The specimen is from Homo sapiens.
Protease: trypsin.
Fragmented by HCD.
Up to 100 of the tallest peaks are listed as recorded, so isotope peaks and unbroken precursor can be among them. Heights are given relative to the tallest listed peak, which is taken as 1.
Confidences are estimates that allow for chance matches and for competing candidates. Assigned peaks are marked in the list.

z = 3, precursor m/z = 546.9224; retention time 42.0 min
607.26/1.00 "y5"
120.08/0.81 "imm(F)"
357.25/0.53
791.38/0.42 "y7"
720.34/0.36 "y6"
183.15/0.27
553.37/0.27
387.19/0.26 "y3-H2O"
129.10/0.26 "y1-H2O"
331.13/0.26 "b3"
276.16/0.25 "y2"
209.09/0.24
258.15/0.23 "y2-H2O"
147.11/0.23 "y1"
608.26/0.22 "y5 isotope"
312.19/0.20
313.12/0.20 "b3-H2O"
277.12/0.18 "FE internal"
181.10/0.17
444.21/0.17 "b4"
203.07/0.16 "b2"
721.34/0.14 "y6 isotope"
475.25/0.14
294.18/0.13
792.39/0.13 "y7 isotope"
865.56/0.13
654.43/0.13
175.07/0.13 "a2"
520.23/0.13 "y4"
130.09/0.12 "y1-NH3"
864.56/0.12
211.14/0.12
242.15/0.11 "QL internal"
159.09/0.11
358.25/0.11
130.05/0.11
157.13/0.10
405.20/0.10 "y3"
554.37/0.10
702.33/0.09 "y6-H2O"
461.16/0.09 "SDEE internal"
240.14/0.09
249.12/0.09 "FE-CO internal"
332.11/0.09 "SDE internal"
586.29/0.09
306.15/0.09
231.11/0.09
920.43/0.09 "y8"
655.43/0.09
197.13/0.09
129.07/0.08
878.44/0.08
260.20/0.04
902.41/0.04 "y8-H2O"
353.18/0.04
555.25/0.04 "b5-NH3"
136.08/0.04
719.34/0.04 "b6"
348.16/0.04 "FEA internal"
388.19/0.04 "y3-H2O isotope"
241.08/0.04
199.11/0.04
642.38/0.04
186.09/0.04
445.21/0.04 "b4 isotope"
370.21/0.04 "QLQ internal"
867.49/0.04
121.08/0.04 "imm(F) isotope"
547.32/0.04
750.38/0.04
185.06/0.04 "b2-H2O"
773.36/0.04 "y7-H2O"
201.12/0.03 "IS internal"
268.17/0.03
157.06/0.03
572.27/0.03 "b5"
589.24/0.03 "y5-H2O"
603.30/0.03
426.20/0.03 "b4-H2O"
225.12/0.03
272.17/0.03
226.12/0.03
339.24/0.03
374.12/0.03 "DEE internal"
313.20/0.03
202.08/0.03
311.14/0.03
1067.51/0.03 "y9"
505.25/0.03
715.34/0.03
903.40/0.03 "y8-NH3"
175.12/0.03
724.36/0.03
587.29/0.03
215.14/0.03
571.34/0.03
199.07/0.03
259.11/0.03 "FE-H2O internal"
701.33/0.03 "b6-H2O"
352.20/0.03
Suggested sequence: DSQLQFEAISDEEK - 99%
Modifications: none
Formula: C69H107N17O29
Calculated monoisotopic mass: 1637.7421 Da
Error: +2.0 ppm
Intensity explained: 60%
From protein: DNA primase large subunit (PRIM2, P49643)
Protein positions: 146-159
Likely also present: EPPLTPVPLK (2+, m/z 545.83): 260.20: y2; 357.25: y3; 553.37: y5; 654.43: y6; 864.56: y8